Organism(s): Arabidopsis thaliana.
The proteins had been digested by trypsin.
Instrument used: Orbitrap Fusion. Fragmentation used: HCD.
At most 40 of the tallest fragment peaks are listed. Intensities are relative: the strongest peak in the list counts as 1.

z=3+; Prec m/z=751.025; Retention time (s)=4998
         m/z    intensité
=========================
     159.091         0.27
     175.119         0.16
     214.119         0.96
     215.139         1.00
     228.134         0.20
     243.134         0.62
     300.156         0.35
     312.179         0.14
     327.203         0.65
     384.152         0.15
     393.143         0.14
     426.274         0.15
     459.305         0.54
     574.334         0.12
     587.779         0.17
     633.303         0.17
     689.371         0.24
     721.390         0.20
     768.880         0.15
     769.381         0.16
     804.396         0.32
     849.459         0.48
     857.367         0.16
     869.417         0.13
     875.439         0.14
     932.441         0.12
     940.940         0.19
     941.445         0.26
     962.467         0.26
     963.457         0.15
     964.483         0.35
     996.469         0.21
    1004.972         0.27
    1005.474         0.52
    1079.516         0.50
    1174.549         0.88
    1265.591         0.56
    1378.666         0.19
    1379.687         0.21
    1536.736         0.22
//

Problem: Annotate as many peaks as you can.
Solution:
W immonium: 159.091
a2: 215.139
b2: 243.134
b3: 300.156
y4: 459.305
y5: 574.334
y11(2+): 633.303
y6: 721.390
y14(2+): 768.880
y14(2+) iso1: 769.381
y15(2+): 804.396
y8: 849.459
y18-17(2+): 932.441
y18(2+): 940.940
y18(2+) iso1: 941.445
y9: 964.483
y20-17(2+): 996.469
y20(2+): 1004.972
y20(2+) iso1: 1005.474
y10: 1079.516
y11: 1265.591
y12: 1378.666
y14: 1536.736

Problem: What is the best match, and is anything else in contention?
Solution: LEGAGSEAGTLWDDGAFDGVRK, firm, 99%

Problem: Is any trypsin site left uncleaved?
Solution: 1 skipped, after R21.

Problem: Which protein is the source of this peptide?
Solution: Jacalin-related lectin 34 (JAL34, O04310), residues 563 to 584; number of other genes with the same peptide: 3.